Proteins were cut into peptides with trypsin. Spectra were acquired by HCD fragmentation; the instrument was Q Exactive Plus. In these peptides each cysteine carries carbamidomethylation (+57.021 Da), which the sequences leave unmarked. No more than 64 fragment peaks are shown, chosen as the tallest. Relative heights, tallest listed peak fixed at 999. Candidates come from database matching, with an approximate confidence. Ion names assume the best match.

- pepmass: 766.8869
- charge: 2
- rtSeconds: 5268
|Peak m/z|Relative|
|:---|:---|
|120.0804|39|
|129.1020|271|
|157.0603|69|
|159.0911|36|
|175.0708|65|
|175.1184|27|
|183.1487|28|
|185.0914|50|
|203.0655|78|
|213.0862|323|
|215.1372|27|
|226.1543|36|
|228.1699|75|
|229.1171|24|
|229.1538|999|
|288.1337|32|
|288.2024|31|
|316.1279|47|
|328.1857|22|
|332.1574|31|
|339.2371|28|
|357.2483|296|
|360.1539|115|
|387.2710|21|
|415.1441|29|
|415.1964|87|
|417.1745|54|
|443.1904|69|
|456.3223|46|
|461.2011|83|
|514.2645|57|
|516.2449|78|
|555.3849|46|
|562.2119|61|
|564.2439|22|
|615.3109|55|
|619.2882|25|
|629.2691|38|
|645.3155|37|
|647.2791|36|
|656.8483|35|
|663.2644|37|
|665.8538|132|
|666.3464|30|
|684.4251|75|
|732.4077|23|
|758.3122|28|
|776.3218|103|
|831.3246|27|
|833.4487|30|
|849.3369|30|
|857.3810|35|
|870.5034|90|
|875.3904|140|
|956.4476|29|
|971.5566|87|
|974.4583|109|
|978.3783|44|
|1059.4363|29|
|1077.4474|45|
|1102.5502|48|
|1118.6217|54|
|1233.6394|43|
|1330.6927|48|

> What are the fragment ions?
y2 +PL 229.15
y3 +K 357.25
y5 +VV 555.38
y6 +E 684.43
y7 +W 870.50
y8 +T 971.56
y9 +F 1118.62
y10 +D 1233.64
y11 +P 1330.69
y11++ 665.85
b2 +SD 203.07
b4 +PD 415.14
b5 +F 562.21
b6 +T 663.26
b7 +W 849.34
b8 +E 978.38
b9 +V 1077.45
y3-H2O 339.24
y11-H2O++ 656.85
b7-H2O 831.32
b9-H2O 1059.44
a2 175.07
internal DP-CO 185.09
internal DP 213.09
internal KP 226.15
internal VK 228.17
internal EV 229.12
internal TW 288.13
internal WE 316.13
internal EVV 328.19
internal PDF 360.15
internal WEV 415.20
internal TWE 417.17
internal PDFT 461.20
internal WEVV 514.26
internal TWEV 516.24
internal FTWE 564.24
internal PDFTW 647.28
internal PDFTWE 776.32
immonium F 120.08
immonium W 159.09

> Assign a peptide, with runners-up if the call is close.
SDPDFTWEVVKPL
ID confidence: 99%

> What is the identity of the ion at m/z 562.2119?
m/z 562.2119 corresponds to b5, i.e. the first 5 residues (SDPDF), charge 1+.

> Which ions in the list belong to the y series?
y2, y3, y5, y6, y7, y8, y9, y10 and y11.

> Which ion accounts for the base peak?
m/z 229.1538: y2, the last 2 residues (PL), charge 1+.

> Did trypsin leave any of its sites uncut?
Missed sites: 0.